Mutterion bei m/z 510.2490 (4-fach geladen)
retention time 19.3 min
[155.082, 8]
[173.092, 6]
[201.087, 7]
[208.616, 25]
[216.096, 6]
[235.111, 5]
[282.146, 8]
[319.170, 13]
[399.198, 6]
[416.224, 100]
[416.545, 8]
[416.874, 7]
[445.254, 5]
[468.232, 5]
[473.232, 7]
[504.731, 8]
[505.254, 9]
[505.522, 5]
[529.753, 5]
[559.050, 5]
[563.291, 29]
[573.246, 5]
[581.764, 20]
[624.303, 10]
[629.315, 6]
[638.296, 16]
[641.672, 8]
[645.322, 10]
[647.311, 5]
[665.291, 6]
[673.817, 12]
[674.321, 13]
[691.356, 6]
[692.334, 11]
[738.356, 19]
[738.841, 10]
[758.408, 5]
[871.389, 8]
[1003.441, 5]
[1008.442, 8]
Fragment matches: 319.170 y3 +SRG, 416.224 y4 +P, 208.616 y4 2+, 563.291 y5 +F, 282.146 y5 2+, 692.334 y6 +E, 216.096 b2 +NT, 473.232 b4 +KE, 647.311 b6 +SS, 871.389 b8 +SH, 1008.442 b9 +H, 504.731 b9 2+, 581.764 b11 2+ +PG, 638.296 b12 2+ +I, 673.817 b13 2+ +A, 738.356 b14 2+ +E, 399.198 y4-NH3, 674.321 y6-H2O, 573.246 b11-NH3 2+, 155.082 PG internal, 173.092 AE-CO internal, 201.087 AE internal
Matches:
1. NTKESSSHHPGIAEFPSRG (firm)
Modified residues: none; Error: +0.2 ppm; Matched intensity: 74%; Backbone bonds with an ion: 11 of 18; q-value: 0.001; Protein match: Fibrinogen alpha chain (FGA, P02671); Location: 556-574; Species: Homo sapiens; Stretches of unproven order: N1-T2, K3-E4, S7-H8, P10-G11, S17-G19

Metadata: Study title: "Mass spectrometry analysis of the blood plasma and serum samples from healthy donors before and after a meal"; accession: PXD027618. Taxon: Homo sapiens. Healthy donors gave serum before a meal and 3, 5, 7 and 9 h after a meal to follow how microbiota-derived (non-human) peptides in the bloodstream change over time after food intake. Serum peptidomes were searched against a combined human and human-microbiota protein database. Recorded for this sample: material: blood serum; clinical group: healthy; extract: endogenous peptides (below 10 kDa ultrafiltrate, C18 desalted). The peptides under study were measured in the absence of a protease digestion step. Acquisition instrument: Q Exactive HF.